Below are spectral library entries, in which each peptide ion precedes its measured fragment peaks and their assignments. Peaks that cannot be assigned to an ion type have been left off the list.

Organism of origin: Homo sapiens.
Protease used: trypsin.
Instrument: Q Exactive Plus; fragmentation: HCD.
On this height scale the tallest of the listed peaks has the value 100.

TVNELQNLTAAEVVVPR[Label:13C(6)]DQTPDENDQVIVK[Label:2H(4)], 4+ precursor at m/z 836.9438
1. Mz 250.206 Int 23.03 <y2>
2. Mz 272.124 Int 12.02 <internal AAE>
3. Mz 315.165 Int 13.28 <b3>
4. Mz 357.178 Int 12.60 <internal NEL>
5. Mz 363.289 Int 14.99 <y3>
6. Mz 373.171 Int 7.73 <internal TAAE>
7. Mz 444.211 Int 13.27 <b4>
8. Mz 539.283 Int 7.84 <b5-H2O>
9. Mz 557.294 Int 11.65 <b5>
10. Mz 580.810 Int 12.46 <y10++>
11. Mz 590.418 Int 8.41 <y5>
12. Mz 685.355 Int 10.77 <b6>
13. Mz 782.373 Int 11.50 <b7-NH3>
14. Mz 799.396 Int 18.80 <b7>
15. Mz 802.454 Int 7.03 <y7-NH3>
16. Mz 882.465 Int 65.92 <y15++>
17. Mz 895.462 Int 6.81 <b8-NH3>
18. Mz 912.483 Int 18.64 <b8>
19. Mz 931.494 Int 9.46 <y8-NH3>
20. Mz 931.998 Int 43.70 <y16++>
21. Mz 948.537 Int 9.77 <y8>
22. Mz 981.533 Int 100.00 <y17++>
23. Mz 995.518 Int 7.95 <b9-H2O>
24. Mz 1013.530 Int 8.43 <b9>
25. Mz 1031.069 Int 33.40 <y18++>
26. Mz 1031.563 Int 52.39 <y18++ iso1>
27. Mz 1066.557 Int 9.66 <b10-H2O>
28. Mz 1084.561 Int 15.05 <b10>
29. Mz 1095.591 Int 36.06 <y19++>
30. Mz 1131.102 Int 28.74 <y20++>
31. Mz 1160.613 Int 17.54 <y10>
32. Mz 1166.627 Int 20.25 <y21++>
33. Mz 1217.148 Int 14.01 <y22++>
34. Mz 1244.625 Int 10.05 <y11-NH3>
35. Mz 1284.640 Int 8.02 <b12>
Estimated confidence: 99%